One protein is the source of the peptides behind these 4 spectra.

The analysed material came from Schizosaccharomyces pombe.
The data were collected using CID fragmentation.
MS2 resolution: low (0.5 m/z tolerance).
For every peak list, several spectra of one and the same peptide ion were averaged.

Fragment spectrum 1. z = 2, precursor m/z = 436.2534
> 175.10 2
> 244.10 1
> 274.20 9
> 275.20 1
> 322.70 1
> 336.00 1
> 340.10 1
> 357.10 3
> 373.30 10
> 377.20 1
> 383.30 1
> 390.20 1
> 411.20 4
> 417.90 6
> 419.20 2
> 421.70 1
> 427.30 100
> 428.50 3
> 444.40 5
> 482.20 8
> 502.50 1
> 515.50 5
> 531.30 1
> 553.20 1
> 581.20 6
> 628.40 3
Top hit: QDIAAVVR
Confidence in the match: secure
Peak assignments:
y2: 274.20
b3: 357.10
y3: 373.30
b4-17: 411.20
p-18^2: 427.30
y4: 444.40
b5-17: 482.20
y5: 515.50
b6-17: 581.20
y6: 628.40

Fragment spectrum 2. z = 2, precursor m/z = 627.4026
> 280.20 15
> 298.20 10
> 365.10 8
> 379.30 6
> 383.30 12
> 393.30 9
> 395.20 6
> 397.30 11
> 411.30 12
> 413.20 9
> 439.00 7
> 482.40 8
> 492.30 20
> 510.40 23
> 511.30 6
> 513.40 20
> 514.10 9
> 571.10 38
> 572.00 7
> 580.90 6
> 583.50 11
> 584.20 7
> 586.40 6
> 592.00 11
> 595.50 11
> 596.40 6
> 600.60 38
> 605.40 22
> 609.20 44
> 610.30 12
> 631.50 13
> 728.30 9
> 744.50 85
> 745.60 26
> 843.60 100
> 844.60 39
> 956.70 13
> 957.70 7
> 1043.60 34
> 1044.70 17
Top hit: LPSIVLPFLVR
Confidence in the match: secure
Peak assignments:
b3-18: 280.20
b3: 298.20
a4: 383.30
b4-18: 393.30
b4: 411.30
a5: 482.40
b5-18: 492.30
b5: 510.40
b5 M+1: 511.30
y9-18^2: 513.40
y10^2: 571.10
a6: 595.50
b6-18: 605.40
y5: 631.50
y6: 744.50
y6 M+1: 745.60
y7: 843.60
y7 M+1: 844.60
y8: 956.70
y8 M+1: 957.70
y9: 1043.60
y9 M+1: 1044.70

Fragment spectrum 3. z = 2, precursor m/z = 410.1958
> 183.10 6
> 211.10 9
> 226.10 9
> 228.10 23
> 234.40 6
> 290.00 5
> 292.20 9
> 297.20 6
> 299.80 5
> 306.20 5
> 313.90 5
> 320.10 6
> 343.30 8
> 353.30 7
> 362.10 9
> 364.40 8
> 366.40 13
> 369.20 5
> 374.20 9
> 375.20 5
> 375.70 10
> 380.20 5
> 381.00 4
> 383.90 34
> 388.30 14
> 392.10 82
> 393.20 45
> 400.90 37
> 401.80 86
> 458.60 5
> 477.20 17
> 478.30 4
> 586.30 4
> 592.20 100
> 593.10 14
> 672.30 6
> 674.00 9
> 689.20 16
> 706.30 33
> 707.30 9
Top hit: LNDDQSK
Confidence in the match: secure
Peak assignments:
b2-17: 211.10
b2: 228.10
y3: 362.10
p-18^2: 400.90
y4: 477.20
y4 M+1: 478.30
b5: 586.30
y5: 592.20
y5 M+1: 593.10
y6-17: 689.20
y6: 706.30
y6 M+1: 707.30

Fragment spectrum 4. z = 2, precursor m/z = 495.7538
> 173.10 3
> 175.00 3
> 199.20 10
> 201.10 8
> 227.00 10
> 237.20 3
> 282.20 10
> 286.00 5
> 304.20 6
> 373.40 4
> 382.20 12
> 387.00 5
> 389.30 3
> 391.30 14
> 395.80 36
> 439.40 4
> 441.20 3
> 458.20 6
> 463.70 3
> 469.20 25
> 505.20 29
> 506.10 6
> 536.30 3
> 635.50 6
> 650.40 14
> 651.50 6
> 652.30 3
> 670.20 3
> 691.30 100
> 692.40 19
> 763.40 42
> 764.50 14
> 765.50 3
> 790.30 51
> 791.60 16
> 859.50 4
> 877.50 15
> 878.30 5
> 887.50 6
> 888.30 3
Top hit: LSVWNSER
Confidence in the match: secure
Peak assignments:
a2: 173.10
y1: 175.00
b2: 201.10
b3-18: 282.20
y2-18: 286.00
y2: 304.20
y3: 391.30
y6^2: 395.80
y7^2: 439.40
a4: 458.20
y4: 505.20
y4 M+1: 506.10
b6-17: 670.20
y5: 691.30
y5 M+1: 692.40
y6: 790.30
y7-18: 859.50
y7: 877.50

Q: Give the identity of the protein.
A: eIF-2-alpha kinase activator gcn1 (gcn1, Q10105).